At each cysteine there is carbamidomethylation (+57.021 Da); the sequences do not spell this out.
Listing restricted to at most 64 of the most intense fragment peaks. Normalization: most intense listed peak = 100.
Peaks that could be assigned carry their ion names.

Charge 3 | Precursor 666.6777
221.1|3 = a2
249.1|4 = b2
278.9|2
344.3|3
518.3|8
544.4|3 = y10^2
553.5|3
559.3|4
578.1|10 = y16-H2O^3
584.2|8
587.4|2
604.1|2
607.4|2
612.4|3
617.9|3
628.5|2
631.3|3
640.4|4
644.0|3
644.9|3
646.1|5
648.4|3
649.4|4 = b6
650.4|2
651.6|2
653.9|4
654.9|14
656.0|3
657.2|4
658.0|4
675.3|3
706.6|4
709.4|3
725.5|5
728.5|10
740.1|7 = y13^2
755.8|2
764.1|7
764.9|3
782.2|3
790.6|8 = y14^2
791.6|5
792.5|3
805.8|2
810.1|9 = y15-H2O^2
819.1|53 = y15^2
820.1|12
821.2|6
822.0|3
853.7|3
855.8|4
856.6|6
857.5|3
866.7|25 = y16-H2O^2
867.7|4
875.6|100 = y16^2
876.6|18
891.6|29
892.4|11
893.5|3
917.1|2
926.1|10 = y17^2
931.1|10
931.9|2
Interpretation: FTLGTEFDTTTLDGRPVK, 0.99
Modified residues: none
Molecular formula: C89H140N22O30
Precursor mass error: +0.3 ppm
Explained intensity: 47%
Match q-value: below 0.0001
Measured neutral mass: 1997.011 Da
Order taken from the database: F7-D8, T9-K18

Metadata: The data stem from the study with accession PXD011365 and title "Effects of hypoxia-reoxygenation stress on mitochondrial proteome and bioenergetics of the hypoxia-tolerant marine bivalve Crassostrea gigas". Sample from Magallana gigas. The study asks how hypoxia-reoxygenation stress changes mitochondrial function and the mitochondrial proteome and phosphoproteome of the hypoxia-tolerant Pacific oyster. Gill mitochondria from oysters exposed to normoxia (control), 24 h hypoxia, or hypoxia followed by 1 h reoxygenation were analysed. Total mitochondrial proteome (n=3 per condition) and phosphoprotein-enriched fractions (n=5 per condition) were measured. Sample conditions: material: gill mitochondria; extract: phosphoprotein-enriched mitochondrial proteins. Cleaved with trypsin. Fragment m/z values are accurate only to about 0.5.